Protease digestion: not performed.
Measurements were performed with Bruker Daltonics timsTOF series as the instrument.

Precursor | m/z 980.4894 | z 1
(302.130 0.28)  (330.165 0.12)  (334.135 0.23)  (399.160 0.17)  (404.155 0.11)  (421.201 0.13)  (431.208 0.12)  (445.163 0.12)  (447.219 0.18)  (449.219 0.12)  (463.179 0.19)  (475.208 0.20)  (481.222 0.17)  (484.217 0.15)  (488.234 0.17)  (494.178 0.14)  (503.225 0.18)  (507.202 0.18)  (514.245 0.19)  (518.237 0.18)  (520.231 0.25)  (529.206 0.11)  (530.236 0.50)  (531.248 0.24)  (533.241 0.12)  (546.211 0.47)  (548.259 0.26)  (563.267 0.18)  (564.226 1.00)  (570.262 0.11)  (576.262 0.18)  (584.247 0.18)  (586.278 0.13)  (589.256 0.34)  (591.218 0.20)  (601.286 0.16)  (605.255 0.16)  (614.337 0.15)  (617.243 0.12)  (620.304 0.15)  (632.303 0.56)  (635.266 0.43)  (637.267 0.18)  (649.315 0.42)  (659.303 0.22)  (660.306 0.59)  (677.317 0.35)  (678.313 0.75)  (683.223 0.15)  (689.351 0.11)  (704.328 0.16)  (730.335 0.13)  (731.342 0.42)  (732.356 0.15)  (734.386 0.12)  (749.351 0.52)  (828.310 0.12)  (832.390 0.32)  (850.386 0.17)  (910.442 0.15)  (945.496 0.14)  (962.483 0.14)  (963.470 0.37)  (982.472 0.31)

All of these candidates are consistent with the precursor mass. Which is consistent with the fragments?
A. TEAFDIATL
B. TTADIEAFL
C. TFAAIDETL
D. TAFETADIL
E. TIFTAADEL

A (TEAFDIATL).

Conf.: 0.98
Fragment annotation: 302.130 (b3) | 334.135 (int. AFD) | 431.208 (b4-H2O) | 447.219 (int. AFDI) | 449.219 (b4) | 463.179 (int. EAFD) | 546.211 (b5-H2O) | 564.226 (b5) | 649.315 (a6) | 659.303 (b6-H2O) | 677.317 (b6) | 730.335 (b7-H2O) | 962.483 (parent-H2O) | 963.470 (parent-NH3)